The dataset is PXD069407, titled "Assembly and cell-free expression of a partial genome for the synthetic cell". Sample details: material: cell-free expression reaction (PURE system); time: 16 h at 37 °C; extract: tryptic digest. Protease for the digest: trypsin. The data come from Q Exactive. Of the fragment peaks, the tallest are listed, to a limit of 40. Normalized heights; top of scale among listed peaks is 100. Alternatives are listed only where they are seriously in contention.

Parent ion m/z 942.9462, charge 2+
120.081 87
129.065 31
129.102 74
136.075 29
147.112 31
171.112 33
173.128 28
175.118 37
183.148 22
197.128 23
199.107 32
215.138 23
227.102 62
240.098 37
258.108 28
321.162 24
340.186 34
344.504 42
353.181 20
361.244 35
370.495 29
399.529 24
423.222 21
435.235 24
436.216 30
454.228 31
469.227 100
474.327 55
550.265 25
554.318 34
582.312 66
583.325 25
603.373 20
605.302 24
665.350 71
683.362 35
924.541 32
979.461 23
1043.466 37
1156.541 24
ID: EQLTEQLNCYLDLM(+15.99)R - 90%
Calculated mass: 1883.8757 Da
Matched intensity: 22%
Cleavages seen: 6 of 14
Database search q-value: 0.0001
Neutral mass: 1883.878 Da
Fragment ions: 136.08: imm Y, 175.12: y1, 240.10: b2-H2O, 258.11: b2, 353.18: b3-H2O, 435.24: y3, 454.23: b4-H2O, 550.27: y4, 979.46: y8-CH4SO, 1043.47: y8, 1156.54: y9